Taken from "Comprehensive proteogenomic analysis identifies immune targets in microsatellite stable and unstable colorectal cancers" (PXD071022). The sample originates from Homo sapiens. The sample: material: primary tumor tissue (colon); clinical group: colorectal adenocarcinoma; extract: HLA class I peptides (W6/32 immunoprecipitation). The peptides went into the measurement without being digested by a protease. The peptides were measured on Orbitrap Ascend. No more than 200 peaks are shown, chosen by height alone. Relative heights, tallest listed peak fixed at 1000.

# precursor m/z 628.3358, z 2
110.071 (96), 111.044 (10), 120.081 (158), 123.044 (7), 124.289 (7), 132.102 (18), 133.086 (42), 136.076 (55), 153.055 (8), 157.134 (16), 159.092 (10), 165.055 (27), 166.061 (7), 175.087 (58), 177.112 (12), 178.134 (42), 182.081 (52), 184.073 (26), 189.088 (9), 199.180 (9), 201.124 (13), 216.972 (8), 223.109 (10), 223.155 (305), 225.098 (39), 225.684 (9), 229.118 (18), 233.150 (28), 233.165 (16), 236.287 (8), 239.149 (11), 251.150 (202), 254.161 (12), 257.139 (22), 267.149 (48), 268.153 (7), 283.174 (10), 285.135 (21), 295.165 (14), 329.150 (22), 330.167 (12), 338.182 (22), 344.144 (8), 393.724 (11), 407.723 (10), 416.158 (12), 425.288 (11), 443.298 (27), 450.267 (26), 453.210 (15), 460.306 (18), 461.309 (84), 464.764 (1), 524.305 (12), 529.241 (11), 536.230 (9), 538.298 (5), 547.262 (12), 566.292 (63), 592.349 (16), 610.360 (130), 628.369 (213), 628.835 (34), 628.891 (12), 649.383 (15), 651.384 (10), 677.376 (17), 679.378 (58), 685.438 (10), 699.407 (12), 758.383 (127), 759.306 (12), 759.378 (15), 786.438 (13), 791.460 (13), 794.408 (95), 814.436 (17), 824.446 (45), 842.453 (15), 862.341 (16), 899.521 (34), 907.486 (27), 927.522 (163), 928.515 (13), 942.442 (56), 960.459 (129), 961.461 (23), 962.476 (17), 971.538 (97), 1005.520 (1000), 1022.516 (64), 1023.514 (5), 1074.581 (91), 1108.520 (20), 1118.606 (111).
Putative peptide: HIPRFYLFY
Chance of being right: 0.99
Modifications: none; Molecular formula: C65H86N14O12; Mass error: +1.7 ppm; Backbone bonds with an ion: 5 of 8; Species: Homo sapiens
What each peak is: 110.071: imm H; 120.081: imm F; 136.076: imm Y; 182.081: y1; 223.155: a2; 251.150: b2; 254.161: int. PR; 329.150: y2; 407.723: b6++; 677.376: int. PRFYL; 786.438: a6; 814.436: b6; 824.446: int. PRFYLF; 899.521: a7; 927.522: b7; 1005.520: y7; 1074.581: b8; 1118.606: y8